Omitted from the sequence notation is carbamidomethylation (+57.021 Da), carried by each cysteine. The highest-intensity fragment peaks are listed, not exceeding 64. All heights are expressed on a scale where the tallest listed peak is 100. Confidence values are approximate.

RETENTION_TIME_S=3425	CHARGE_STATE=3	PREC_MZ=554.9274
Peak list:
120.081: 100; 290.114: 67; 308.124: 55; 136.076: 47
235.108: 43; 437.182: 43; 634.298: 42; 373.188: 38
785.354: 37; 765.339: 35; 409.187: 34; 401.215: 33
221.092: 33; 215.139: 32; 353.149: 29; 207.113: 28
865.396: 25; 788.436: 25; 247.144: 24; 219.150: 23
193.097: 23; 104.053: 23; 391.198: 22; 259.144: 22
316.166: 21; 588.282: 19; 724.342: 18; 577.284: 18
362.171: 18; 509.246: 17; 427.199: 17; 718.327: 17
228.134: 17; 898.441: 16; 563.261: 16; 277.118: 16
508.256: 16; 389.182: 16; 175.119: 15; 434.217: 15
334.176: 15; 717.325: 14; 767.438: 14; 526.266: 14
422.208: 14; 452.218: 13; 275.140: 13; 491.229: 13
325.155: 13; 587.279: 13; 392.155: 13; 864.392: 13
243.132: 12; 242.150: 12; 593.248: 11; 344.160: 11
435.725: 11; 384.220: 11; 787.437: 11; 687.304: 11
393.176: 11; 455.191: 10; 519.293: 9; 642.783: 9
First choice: SQSRPNDIMAEVCR (prob. 99%)
Modified residues: only the fixed ones; Chemical formula: C65H111N23O24S2; Theoretical neutral mass: 1661.7614 Da; Share of listed intensity explained: 16%; Backbone bonds with an ion: 7 of 13; Measured neutral mass: 1661.760 Da
Annotated peaks: [(175.119, "y1+"), (434.217, "y3+"), (563.261, "y4+"), (634.298, "y5+"), (765.339, "y6+"), (724.342, "y12++"), (785.354, "b7+"), (393.176, "b7++"), (898.441, "b8+"), (104.053, "immonium M")]

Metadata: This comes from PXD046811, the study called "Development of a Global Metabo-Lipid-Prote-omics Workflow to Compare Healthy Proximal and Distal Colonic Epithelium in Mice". organism=Mus musculus. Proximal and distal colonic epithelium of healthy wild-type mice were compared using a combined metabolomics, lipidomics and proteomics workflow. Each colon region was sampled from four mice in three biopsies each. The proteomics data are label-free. Conditions of this sample: genotype: wild type; health: healthy. Digestion of the proteins employed trypsin. MS2 spectra: HCD, acquired on Q Exactive HF-X.